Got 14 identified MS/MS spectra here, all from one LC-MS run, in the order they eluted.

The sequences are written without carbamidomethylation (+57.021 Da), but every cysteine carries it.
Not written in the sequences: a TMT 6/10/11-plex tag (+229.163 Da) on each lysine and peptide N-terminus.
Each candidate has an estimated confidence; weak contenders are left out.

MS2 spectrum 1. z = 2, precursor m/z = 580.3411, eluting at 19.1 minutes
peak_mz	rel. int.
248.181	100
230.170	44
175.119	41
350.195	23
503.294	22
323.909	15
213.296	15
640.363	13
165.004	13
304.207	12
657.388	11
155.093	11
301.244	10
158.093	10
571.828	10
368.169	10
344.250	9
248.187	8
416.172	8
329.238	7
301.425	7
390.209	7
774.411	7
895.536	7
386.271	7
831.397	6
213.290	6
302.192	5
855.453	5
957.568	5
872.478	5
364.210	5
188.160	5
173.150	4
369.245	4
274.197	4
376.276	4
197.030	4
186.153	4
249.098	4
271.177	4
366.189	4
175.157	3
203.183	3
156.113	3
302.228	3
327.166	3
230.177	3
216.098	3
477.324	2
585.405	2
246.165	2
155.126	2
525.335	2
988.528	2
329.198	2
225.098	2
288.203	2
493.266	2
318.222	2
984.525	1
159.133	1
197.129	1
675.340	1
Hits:
1. RVGDTNLR | 99%
Peak labels: 158.09: y1-NH3; 175.12: y1; 230.17: intact tag; 271.18: y2-NH3; 288.20: y2; 329.20: b4 2+; 386.27: b1; 503.29: y4; 525.34: b3-NH3; 571.83: parent-NH3 2+; 640.36: b4-NH3; 657.39: b4; 675.34: y6; 774.41: y7; 855.45: b6-NH3; 872.48: b6

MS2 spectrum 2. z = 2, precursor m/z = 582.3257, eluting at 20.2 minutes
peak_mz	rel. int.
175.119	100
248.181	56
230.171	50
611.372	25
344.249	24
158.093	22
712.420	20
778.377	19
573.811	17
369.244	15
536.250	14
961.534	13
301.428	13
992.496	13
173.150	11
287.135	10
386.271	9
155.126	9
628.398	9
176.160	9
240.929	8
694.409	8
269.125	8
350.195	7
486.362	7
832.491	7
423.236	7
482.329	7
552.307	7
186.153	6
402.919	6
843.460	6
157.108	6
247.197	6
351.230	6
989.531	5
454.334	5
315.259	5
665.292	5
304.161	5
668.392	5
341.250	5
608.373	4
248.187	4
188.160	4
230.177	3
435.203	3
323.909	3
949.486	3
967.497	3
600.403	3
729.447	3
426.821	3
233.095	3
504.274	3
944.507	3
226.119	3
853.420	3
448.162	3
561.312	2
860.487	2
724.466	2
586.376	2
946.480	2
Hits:
1. RLETMER | 99%
Peak labels: 157.11: y1-H2O; 158.09: y1-NH3; 175.12: y1; 230.17: intact tag; 233.10: internal TM; 287.14: y2-NH3; 304.16: y2; 386.27: b1; 435.20: y3; 482.33: b2-NH3; 536.25: y4; 573.81: parent-NH3 2+; 600.40: a3; 611.37: b3-NH3; 628.40: b3; 665.29: y5; 712.42: b4-NH3; 729.45: b4; 778.38: y6; 832.49: a5; 843.46: b5-NH3; 860.49: b5; 961.53: a6; 989.53: b6

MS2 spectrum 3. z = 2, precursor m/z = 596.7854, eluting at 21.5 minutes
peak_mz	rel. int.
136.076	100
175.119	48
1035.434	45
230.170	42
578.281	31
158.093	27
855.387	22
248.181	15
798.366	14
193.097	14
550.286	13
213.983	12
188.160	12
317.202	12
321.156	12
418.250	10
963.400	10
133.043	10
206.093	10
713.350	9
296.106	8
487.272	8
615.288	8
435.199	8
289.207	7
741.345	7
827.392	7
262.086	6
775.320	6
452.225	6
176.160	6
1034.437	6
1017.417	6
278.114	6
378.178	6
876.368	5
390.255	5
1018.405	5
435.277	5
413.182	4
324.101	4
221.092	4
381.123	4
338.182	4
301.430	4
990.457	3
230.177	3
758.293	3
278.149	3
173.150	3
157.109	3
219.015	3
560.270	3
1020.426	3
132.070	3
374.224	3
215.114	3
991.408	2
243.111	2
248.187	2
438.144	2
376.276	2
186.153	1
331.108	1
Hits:
1. STCYGGYR | 99%
Peak labels: 133.04: imm(C(cam)); 136.08: imm(Y); 157.11: y1-H2O; 158.09: y1-NH3; 175.12: y1; 193.10: internal YG-CO; 221.09: internal YG; 230.17: intact tag; 262.09: internal TC; 278.11: internal YGG; 289.21: a1; 296.11: internal CY-CO; 317.20: b1; 321.16: y2-NH3; 324.10: internal CY; 338.18: y2; 378.18: y3-NH3; 381.12: internal CYG; 390.26: a2; 418.25: b2; 435.20: y4-NH3; 438.14: internal CYGG; 452.23: y4; 550.29: a3; 560.27: b3-H2O; 578.28: b3; 615.29: y5; 713.35: a4; 741.35: b4; 758.29: y6-NH3; 775.32: y6; 798.37: b5; 827.39: a6; 855.39: b6; 876.37: y7

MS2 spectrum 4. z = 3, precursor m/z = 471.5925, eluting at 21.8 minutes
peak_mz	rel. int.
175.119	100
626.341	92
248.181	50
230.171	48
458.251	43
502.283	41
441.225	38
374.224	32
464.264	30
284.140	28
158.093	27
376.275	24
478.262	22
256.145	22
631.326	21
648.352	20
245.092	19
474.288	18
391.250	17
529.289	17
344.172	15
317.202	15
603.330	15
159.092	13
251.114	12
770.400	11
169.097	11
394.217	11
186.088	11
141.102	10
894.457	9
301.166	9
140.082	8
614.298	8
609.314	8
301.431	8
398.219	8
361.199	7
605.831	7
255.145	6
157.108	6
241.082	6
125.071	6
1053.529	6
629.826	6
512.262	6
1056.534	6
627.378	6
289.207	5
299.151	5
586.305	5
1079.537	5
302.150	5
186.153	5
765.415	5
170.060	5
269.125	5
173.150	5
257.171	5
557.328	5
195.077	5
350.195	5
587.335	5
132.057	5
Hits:
1. SGQERPAPWR | 99%
Peak labels: 141.10: internal PA-CO; 157.11: y1-H2O; 158.09: y1-NH3; 159.09: imm(W); 169.10: internal PA; 175.12: y1; 186.09: internal GQ; 230.17: intact tag; 256.15: internal PW-CO; 284.14: internal PW; 289.21: a1; 317.20: b1; 344.17: y2-NH3; 361.20: y2; 374.22: b2; 394.22: b5 2+; 441.23: y3-NH3; 458.25: y3; 474.29: a3; 478.26: b7 2+; 502.28: b3; 512.26: y4-NH3; 529.29: y4; 603.33: a4; 609.31: y5-NH3; 614.30: b4-NH3; 626.34: y5; 631.33: b4; 765.42: y6-NH3; 770.40: b5-NH3; 894.46: y7-NH3; 1079.54: y9-NH3

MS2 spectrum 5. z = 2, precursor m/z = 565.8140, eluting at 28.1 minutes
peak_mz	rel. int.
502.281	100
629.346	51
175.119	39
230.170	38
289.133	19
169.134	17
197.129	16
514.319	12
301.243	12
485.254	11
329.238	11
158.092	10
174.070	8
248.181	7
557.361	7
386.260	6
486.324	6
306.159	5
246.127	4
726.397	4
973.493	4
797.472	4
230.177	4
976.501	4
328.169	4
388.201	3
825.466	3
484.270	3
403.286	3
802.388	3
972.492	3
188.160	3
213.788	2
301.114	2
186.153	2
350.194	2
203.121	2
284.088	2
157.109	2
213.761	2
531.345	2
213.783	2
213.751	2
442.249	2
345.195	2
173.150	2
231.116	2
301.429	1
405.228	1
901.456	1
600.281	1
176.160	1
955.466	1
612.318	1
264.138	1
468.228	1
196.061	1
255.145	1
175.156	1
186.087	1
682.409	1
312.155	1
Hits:
1. VGQDPVMR | 99%
Peak labels: 157.11: y1-H2O; 158.09: y1-NH3; 169.13: internal PV-CO; 175.12: y1; 186.09: internal GQ; 197.13: internal PV; 203.12: internal VM-CO; 230.17: intact tag; 231.12: internal VM; 289.13: y2-NH3; 301.11: internal GQD; 301.24: a1; 306.16: y2; 312.16: internal DPV; 328.17: internal PVM; 329.24: b1; 386.26: b2; 388.20: y3-NH3; 405.23: y3; 484.27: y4-H2O; 485.25: y4-NH3; 486.32: a3; 502.28: y4; 514.32: b3; 600.28: y5-NH3; 612.32: b4-NH3; 629.35: b4; 726.40: b5; 797.47: a6; 802.39: y7; 825.47: b6

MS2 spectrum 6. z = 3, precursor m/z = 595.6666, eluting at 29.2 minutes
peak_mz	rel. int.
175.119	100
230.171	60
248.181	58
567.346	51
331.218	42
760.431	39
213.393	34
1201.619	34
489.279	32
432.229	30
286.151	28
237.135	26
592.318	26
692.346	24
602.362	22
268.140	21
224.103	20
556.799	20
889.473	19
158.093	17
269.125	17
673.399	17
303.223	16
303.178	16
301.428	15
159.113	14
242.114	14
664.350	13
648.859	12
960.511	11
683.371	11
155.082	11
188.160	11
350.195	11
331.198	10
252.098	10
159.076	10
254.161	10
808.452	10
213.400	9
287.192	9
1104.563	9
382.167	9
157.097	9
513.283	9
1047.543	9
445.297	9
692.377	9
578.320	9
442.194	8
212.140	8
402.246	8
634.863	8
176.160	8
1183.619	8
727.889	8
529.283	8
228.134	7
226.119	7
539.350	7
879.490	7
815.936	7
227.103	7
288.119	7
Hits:
1. TPRPGSAESALSVQR | 99%
Peak labels: 155.08: internal PG; 158.09: y1-NH3; 159.08: internal SA; 175.12: y1; 224.10: internal PGS-H2O; 228.13: internal VQ; 230.17: intact tag; 242.11: internal PGS; 254.16: internal PR; 286.15: y2-NH3; 288.12: internal SAE; 303.18: y2; 303.22: a1; 331.22: b1; 402.25: y3; 442.19: internal PGSAE; 489.28: y4; 513.28: b8 2+; 556.80: b9 2+; 567.35: b3-NH3; 592.32: b10 2+; 602.36: y5; 648.86: b11 2+; 673.40: y6; 683.37: b12-H2O 2+; 692.38: b12 2+; 727.89: y14 2+; 760.43: y7; 808.45: b6-NH3; 879.49: b7-NH3; 889.47: y8; 960.51: y9; 1047.54: y10; 1104.56: y11; 1183.62: b10; 1201.62: y12

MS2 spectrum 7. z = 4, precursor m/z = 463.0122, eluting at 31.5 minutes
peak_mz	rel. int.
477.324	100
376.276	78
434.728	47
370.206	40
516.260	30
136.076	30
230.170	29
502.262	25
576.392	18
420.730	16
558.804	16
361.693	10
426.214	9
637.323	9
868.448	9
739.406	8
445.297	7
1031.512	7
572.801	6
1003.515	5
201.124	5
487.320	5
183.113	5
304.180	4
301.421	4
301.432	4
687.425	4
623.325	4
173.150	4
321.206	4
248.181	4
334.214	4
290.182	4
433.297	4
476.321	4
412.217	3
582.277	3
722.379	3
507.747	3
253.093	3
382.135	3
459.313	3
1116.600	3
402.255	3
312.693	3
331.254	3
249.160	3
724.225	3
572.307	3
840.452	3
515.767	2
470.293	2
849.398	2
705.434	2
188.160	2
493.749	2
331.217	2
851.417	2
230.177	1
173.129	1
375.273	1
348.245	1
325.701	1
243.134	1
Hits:
1. TRHDEYLEVTK | 99%
Peak labels: 136.08: imm(Y); 173.13: internal VT-CO; 183.11: internal VT-H2O; 201.12: internal VT; 230.17: intact tag; 243.13: internal LE; 253.09: internal HD; 304.18: b3-NH3 2+; 312.69: b3 2+; 331.22: b1; 361.69: b4-NH3 2+; 370.21: b4 2+; 376.28: y1; 382.14: internal HDE; 426.21: b5-NH3 2+; 434.73: b5 2+; 459.31: y2-H2O; 470.29: b2-NH3; 477.32: y2; 487.32: b2; 507.75: b6-NH3 2+; 516.26: b6 2+; 572.80: b7 2+; 576.39: y3; 637.32: b8 2+; 687.43: y4-H2O; 705.43: y4; 722.38: b4-NH3; 739.41: b4; 840.45: a5; 851.42: b5-NH3; 868.45: b5; 1003.52: a6; 1031.51: b6

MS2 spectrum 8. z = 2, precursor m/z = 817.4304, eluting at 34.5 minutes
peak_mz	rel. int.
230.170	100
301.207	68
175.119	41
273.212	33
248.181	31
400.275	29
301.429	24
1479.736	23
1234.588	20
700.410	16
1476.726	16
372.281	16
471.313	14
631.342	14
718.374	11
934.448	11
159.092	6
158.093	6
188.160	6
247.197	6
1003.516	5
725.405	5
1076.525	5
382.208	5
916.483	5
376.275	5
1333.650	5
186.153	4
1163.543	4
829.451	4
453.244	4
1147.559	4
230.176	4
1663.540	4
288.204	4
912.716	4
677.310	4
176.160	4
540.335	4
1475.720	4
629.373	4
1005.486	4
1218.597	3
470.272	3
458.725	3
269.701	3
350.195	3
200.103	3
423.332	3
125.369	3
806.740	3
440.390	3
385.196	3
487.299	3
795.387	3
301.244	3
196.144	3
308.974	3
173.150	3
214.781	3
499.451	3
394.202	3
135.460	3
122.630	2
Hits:
1. AVACSSEAAAAQLR | 99%
Peak labels: 158.09: y1-NH3; 175.12: y1; 200.10: internal AQ; 230.17: intact tag; 273.21: a1; 288.20: y2; 301.21: b1; 372.28: a2; 400.28: b2; 470.27: y4-NH3; 471.31: b3; 487.30: y4; 629.37: y6; 631.34: b4; 700.41: y7; 718.37: b5; 829.45: y8; 916.48: y9; 934.45: b7; 1003.52: y10; 1005.49: b8; 1076.53: b9; 1147.56: b10; 1163.54: y11; 1218.60: b11; 1234.59: y12; 1333.65: y13

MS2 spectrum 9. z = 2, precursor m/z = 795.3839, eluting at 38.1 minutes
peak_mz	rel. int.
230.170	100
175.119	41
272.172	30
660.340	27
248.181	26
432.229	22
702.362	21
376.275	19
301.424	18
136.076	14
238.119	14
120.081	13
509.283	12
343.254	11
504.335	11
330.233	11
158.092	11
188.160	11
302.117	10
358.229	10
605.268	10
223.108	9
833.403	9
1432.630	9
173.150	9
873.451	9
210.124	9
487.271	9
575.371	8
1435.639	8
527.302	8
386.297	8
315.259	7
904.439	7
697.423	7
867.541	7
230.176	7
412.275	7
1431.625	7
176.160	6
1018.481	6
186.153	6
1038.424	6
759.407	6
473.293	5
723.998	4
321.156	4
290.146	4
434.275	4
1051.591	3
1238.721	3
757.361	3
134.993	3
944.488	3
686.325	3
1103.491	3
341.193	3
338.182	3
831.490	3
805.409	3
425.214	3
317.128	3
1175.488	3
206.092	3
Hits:
1. QETNMANFSYR | 99%
Peak labels: 120.08: imm(F); 136.08: imm(Y); 158.09: y1-NH3; 175.12: y1; 230.17: intact tag; 317.13: internal NMA; 321.16: y2-NH3; 330.23: a1; 338.18: y2; 358.23: b1; 425.21: y3; 487.27: b2; 686.33: y5; 702.36: b4; 757.36: y6; 805.41: a5; 833.40: b5; 904.44: b6; 1018.48: b7; 1103.49: y9
Probably mixed in: SDIDVNAAAGAK, charge 2, m/z 795.45; its peaks: 376.28: y1; 432.23: b2; 504.34: y3; 575.37: y4; 660.34: b4; 759.41: b5; 831.49: y7; 873.45: b6; 944.49: b7

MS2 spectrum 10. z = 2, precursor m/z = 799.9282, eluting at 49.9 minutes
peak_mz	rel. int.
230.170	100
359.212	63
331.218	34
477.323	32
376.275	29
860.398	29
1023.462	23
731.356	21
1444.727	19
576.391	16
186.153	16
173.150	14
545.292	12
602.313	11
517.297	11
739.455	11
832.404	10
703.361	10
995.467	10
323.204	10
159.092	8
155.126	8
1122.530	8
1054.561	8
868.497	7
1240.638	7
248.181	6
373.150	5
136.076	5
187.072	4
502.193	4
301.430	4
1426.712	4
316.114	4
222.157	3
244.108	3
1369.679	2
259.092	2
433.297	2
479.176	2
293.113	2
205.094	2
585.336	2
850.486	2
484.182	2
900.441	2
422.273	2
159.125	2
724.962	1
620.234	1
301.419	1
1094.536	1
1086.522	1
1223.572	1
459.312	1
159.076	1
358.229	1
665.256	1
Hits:
1. EWGEEYVTK | 99%
Peak labels: 136.08: imm(Y); 159.08: internal GE-CO; 159.09: imm(W); 187.07: internal GE; 230.17: intact tag; 244.11: internal WG; 259.09: internal EE; 293.11: internal EY; 316.11: internal GEE; 331.22: a1; 359.21: b1; 373.15: internal WGE; 376.28: y1; 459.31: y2-H2O; 477.32: y2; 479.18: internal GEEY; 502.19: internal WGEE; 517.30: a2; 545.29: b2; 576.39: y3; 602.31: b3; 703.36: a4; 731.36: b4; 739.46: y4; 832.40: a5; 850.49: y5-H2O; 860.40: b5; 868.50: y5; 995.47: a6; 1023.46: b6; 1054.56: y7; 1094.54: a7; 1122.53: b7; 1223.57: b8; 1240.64: y8

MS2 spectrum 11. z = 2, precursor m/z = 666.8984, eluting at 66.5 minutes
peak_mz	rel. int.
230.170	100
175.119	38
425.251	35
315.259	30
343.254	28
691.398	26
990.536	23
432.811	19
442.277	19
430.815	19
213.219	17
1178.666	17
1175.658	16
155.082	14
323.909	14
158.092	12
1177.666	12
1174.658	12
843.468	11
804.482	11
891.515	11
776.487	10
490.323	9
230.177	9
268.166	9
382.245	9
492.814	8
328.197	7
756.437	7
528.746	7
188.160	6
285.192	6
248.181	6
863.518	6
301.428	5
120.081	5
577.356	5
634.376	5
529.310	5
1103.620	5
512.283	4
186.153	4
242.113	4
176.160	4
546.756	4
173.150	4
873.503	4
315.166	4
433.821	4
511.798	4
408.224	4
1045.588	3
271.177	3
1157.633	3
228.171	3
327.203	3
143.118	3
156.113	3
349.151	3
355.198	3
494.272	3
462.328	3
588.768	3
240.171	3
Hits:
1. IFSGGLSPGLR | 99%
Peak labels: 120.08: imm(F); 155.08: internal PG; 158.09: y1-NH3; 175.12: y1; 230.17: intact tag; 242.11: internal SPG; 268.17: internal PGL; 271.18: y2-NH3; 315.17: internal SGGL; 315.26: a1; 328.20: y3-NH3; 343.25: b1; 349.15: internal FSGG; 355.20: internal GLSP; 425.25: y4-NH3; 442.28: y4; 462.33: a2; 490.32: b2; 512.28: y5-NH3; 529.31: y5; 577.36: b3; 634.38: b4; 691.40: b5; 756.44: y8; 776.49: a6; 804.48: b6; 843.47: y9; 863.52: a7; 873.50: b7-H2O; 891.52: b7; 990.54: y10; 1045.59: b9

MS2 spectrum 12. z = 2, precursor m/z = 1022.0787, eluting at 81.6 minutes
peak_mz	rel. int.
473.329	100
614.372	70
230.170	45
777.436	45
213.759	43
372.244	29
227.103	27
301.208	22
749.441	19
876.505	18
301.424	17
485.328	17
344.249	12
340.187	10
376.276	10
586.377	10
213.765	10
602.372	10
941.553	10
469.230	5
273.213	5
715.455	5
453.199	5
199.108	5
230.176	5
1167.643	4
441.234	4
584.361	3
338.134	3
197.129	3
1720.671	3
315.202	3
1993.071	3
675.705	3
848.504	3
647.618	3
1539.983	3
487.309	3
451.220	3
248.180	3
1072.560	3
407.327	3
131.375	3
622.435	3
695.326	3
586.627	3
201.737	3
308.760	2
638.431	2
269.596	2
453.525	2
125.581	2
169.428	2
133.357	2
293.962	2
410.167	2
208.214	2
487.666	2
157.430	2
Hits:
1. AALEYVPEPELEPK | 99%
Peak labels: 197.13: internal VP; 199.11: internal PE-CO; 227.10: internal PE; 230.17: intact tag; 273.21: a1; 301.21: b1; 340.19: internal PEL; 344.25: a2; 372.24: b2; 376.28: y1; 453.20: internal PEPE; 469.23: internal EPEL; 473.33: y2; 485.33: b3; 584.36: y3-H2O; 586.38: a4; 602.37: y3; 614.37: b4; 695.33: internal PEPELE; 715.46: y4; 749.44: a5; 777.44: b5; 848.50: a6; 876.51: b6; 941.55: y6; 1167.64: y8

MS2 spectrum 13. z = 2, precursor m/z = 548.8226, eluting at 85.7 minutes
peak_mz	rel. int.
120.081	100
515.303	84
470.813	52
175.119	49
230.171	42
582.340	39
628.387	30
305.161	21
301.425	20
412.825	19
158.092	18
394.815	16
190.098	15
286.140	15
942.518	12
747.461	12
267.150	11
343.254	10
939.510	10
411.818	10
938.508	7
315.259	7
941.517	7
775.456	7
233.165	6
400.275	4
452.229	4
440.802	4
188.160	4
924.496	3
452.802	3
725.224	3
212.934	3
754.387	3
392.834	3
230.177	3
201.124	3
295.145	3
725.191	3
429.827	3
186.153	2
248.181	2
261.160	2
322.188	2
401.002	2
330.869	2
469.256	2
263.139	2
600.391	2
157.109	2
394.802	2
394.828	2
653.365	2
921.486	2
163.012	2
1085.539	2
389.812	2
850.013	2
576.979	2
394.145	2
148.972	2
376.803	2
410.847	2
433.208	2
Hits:
1. LGDLFFR | 99%
Peak labels: 120.08: imm(F); 157.11: y1-H2O; 158.09: y1-NH3; 175.12: y1; 230.17: intact tag; 233.17: internal LF-CO; 261.16: internal LF; 267.15: internal FF-CO; 286.14: internal GDL; 295.15: internal FF; 305.16: y2-NH3; 315.26: a1; 322.19: y2; 343.25: b1; 400.28: b2; 433.21: internal GDLF; 452.23: y3-NH3; 469.26: y3; 515.30: b3; 582.34: y4; 600.39: a4; 628.39: b4; 747.46: a5; 754.39: y6; 775.46: b5

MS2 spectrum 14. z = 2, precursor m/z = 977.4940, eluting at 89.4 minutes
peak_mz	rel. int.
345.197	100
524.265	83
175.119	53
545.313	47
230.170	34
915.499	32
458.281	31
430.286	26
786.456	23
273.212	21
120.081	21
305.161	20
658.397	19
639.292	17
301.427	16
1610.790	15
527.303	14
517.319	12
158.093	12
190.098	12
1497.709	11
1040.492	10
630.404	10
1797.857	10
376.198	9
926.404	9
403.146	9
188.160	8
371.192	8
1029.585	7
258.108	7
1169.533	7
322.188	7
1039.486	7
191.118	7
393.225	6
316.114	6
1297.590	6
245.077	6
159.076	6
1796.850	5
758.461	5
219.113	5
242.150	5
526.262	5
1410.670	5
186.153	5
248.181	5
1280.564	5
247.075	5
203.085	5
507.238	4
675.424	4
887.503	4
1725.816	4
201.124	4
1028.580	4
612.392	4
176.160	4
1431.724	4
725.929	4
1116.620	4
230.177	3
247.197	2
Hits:
1. DLSLQEISAEDMAFR | 99%
Peak labels: 120.08: imm(F); 158.09: y1-NH3; 159.08: internal SA; 175.12: y1; 191.12: internal AF-CO; 201.12: internal LS; 203.09: internal MA; 219.11: internal AF; 230.17: intact tag; 242.15: internal LQ; 245.08: internal ED; 247.08: internal DM; 258.11: internal QE; 305.16: y2-NH3; 316.11: internal AED; 322.19: y2; 345.20: b1; 371.19: internal LQE; 376.20: y3-NH3; 393.23: y3; 403.15: internal SAED; 430.29: a2; 458.28: b2; 507.24: y4-NH3; 517.32: a3; 524.27: y4; 527.30: b3-H2O; 545.31: b3; 630.40: a4; 639.29: y5; 658.40: b4; 758.46: a5; 786.46: b5; 887.50: a6; 915.50: b6; 926.40: y8; 1028.58: b7; 1039.49: y9

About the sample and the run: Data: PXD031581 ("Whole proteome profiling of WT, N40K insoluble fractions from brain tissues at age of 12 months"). The sample is from Mus musculus. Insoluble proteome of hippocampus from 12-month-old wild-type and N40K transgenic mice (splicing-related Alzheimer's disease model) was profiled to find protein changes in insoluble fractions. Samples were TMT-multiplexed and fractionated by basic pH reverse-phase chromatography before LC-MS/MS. Proteolysis: trypsin. Spectra were acquired by HCD fragmentation; the instrument was Q Exactive HF.